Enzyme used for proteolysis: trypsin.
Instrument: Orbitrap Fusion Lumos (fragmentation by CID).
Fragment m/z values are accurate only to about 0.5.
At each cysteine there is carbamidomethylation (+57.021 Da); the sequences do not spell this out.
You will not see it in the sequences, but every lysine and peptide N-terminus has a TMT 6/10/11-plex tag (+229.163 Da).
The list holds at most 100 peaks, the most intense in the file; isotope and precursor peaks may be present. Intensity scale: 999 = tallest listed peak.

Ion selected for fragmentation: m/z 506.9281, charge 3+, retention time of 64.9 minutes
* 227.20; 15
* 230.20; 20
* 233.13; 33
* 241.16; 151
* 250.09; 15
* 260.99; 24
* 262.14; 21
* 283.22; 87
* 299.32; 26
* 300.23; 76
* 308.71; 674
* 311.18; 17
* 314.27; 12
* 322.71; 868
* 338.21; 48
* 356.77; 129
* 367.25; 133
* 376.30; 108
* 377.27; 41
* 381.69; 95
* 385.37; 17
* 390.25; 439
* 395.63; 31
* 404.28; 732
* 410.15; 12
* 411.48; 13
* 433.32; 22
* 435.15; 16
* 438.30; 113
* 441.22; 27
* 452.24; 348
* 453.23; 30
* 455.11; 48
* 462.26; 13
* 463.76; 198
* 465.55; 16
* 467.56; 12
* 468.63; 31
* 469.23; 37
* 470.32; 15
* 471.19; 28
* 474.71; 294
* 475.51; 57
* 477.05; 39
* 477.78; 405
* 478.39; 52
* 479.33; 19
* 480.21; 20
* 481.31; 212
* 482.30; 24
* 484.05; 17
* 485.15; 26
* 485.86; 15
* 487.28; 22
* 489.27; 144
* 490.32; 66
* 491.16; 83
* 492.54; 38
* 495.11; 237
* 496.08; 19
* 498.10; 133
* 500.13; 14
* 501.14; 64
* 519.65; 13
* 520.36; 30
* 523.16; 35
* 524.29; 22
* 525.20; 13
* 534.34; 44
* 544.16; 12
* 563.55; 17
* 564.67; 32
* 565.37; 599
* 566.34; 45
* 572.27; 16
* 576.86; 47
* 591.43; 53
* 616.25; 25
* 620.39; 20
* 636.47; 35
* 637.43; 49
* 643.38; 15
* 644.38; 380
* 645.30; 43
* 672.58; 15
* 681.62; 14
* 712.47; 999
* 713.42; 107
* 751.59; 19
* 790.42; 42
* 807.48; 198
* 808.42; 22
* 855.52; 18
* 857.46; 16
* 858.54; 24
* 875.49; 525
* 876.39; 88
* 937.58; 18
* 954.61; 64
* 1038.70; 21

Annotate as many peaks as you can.
338.21: y2, 452.24: y3, 565.37: y4, 283.22: y4²⁺, 712.47: y5, 356.77: y5²⁺, 875.49: y6, 438.30: y6²⁺, 576.86: y8²⁺, 367.25: b1, 481.31: b2, 241.16: b2²⁺, 644.38: b3, 322.71: b3²⁺, 807.48: b4, 404.28: b4²⁺, 954.61: b5, 477.78: b5²⁺, 534.34: b6²⁺, 591.43: b7²⁺, 790.42: b4-NH3, 482.30: b2 M+1, 566.34: y4 M+1, 645.30: b3 M+1, 713.42: y5 M+1, 808.42: b4 M+1, 876.39: y6 M+1

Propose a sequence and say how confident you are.
#1 HNYYFINYR, probability 0.99

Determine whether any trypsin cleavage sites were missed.
Count: 0.